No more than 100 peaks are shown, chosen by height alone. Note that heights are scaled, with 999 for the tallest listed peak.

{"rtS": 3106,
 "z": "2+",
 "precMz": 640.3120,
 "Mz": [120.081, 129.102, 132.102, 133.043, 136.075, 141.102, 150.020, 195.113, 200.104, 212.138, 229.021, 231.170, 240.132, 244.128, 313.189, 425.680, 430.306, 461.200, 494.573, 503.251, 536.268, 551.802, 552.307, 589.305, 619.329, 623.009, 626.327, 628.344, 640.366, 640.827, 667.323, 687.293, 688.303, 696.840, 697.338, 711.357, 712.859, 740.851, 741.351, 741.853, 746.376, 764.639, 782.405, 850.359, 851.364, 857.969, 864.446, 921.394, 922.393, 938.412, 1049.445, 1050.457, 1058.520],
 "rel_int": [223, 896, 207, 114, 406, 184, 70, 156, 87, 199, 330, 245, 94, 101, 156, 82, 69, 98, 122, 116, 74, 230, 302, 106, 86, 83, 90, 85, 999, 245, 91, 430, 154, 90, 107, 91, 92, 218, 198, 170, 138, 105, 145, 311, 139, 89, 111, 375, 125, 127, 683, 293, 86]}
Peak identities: y1 = 132.10 | immonium Y = 136.08 | y2 = 231.17 | b2-H2O = 240.13 | b7^2 = 425.68 | b8^2 = 461.20 | b6 = 687.29 | b6 13C = 688.30 | b7 = 850.36 | b7 13C = 851.36 | b8 = 921.39 | b8 13C = 922.39 | b9 = 1049.45 | b9 13C = 1050.46
Call: KEDGQEYAQVI
Reliability: 0.99
Other possibilities: none in contention
Mods: none; Monoisotopic mass: 1278.6092 Da; Mass error: +0.2 ppm; Bond coverage: 5 of 10; Neutral mass: 1278.609 Da; Order taken from the database: K1-E6

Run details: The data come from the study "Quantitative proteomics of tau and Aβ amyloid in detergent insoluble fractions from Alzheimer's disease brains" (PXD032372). Taxon: Homo sapiens. Digested with Lys-N. How were the spectra acquired? On Orbitrap Eclipse, using HCD.